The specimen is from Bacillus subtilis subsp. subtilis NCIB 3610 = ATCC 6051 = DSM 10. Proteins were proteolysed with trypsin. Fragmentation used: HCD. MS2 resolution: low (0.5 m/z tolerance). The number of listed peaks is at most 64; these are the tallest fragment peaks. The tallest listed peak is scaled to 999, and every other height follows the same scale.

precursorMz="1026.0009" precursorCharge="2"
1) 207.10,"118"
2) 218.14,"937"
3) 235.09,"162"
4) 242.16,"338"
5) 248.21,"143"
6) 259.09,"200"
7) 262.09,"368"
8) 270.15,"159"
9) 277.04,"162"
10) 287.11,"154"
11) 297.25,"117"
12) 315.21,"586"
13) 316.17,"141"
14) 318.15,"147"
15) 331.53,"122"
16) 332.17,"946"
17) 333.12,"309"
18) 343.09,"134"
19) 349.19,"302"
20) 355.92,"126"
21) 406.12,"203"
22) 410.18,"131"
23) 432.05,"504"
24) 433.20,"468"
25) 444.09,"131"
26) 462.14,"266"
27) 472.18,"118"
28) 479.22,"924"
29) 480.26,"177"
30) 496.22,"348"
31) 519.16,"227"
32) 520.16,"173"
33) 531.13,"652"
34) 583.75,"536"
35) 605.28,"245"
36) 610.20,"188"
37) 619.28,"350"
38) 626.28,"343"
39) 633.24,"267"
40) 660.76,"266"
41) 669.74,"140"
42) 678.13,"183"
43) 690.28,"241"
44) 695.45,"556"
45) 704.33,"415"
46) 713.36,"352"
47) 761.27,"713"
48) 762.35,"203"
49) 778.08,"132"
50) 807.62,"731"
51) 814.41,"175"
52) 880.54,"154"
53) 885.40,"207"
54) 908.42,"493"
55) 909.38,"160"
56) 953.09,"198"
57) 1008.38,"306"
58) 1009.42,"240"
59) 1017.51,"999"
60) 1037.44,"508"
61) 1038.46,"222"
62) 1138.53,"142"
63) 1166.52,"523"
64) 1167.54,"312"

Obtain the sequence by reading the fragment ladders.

Precursor (2+) at m/z 1026.0009: neutral mass 2049.987 Da.

y ions: C-terminus first, starting mass water plus a proton (19.018):
y2 218.14: +199.12 = a gap that fits A + K/Q (order open)
y3 332.17: +114.03 = N
y4 479.22: +147.05 = F
y5 626.28: +147.06 = F
y6 713.36: +87.08 = S
y7 814.41: +101.05 = T
y8 885.40: +70.99 = A
Delta (MH+ - last y): 1165.59 = an open gap

b series | from N-terminus | start H+ (1.007):
b? 633.24: +632.23 = an open gap
b? 690.28: +57.04 = G
b? 761.27: +70.99 = A
b? 908.42: +147.15 = F
b? 1037.44: +129.02 = E
b? 1166.52: +129.08 = E

Partial sequence: [632.23 Da]GAFEEATSFFN[199.12 Da].

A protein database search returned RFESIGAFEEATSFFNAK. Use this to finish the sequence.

632.23 = RFESI (calculated 632.328)
199.12 = AK (calculated 199.132)
The peptide's calculated mass is 2049.980 Da.

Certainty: secure
Interpreted peaks: 218.14 = y2, 287.11 = b2-NH3, 332.17 = y3, 462.14 = y4-NH3, 479.22 = y4, 480.26 = y4 M+1, 583.75 = b10^2, 605.28 = a5, 619.28 = b11^2, 626.28 = y5, 633.24 = b5, 690.28 = b6, 713.36 = y6, 761.27 = b7, 762.35 = b7 M+1, 814.41 = y7, 885.40 = y8, 908.42 = b8, 909.38 = b8 M+1, 953.09 = b17^2, 1037.44 = b9, 1038.46 = b9 M+1, 1138.53 = a10, 1166.52 = b10, 1167.54 = b10 M+1